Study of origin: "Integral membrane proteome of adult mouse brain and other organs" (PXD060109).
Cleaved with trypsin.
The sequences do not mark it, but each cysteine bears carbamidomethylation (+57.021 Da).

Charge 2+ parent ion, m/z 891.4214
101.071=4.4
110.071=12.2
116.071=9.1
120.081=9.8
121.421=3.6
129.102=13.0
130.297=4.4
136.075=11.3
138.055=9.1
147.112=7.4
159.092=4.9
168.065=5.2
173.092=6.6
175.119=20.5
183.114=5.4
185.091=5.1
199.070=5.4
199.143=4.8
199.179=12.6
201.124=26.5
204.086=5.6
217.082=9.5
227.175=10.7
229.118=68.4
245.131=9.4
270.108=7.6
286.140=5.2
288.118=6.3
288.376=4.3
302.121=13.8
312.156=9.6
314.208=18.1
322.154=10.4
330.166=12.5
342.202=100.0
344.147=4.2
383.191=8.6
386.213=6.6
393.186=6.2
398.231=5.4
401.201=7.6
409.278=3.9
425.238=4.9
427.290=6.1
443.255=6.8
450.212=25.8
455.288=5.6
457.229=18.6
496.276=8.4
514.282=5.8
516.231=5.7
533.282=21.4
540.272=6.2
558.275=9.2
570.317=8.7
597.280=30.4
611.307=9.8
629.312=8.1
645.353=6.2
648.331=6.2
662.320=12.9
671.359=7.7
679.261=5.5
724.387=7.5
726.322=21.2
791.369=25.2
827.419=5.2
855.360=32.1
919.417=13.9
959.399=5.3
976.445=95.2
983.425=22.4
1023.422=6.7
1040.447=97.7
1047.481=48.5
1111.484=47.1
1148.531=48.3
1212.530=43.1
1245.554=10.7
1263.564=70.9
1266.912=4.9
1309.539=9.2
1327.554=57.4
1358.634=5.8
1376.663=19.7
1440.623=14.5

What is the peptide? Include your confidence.
LDILDTAGQEEFGAM[Oxidation]R
Est. probability: 99%

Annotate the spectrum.
342.202 b3, 1040.447 y9, 976.445 y9-CH4SO, 1263.564 y12-CH4SO, 229.118 b2, 1327.554 y12, 1047.481 y10-CH4SO, 1148.531 y11-CH4SO, 1111.484 y10, 1212.530 y11, 855.360 y7, 597.280 y5, 201.124 a2, 450.212 y4, 791.369 y7-CH4SO, 983.425 y8, 533.282 y5-CH4SO, 726.322 y6, 175.119 y1, 457.229 internal-DILD, 314.208 a3, 662.320 y6-CH4SO, 199.179 internal-IL-CO, 330.166 internal-LDT, 227.175 internal-IL, 322.154 y2, 120.081 Imm-F, 312.156 internal-LDT-H2O, 217.082 internal-DT, 1309.539 y12-H2O, 570.317 b5, 671.359 b6, 270.108 internal-DTA-H2O, 401.201 internal-LDTA, 724.387 b7-H2O, 1023.422 y9-NH3, 173.092 internal-TA, 386.213 y4-CH4SO, 288.118 internal-DTA, 427.290 a4, 455.288 b4, 199.070 internal-DT-H2O, 101.071 Imm-Q

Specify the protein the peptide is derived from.
Ras-related protein R-Ras2 (Rras2, P62071), residues 64 to 79; number of other genes with the same peptide: 1.

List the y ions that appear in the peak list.
y1, y2, y4, y5, y6, y7, y8, y9, y10, y11 and y12.

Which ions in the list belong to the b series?
b2, b3, b4, b5 and b6.

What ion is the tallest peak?
Peak m/z 342.202 -> b3: the first 3 residues (LDI), charge 1+.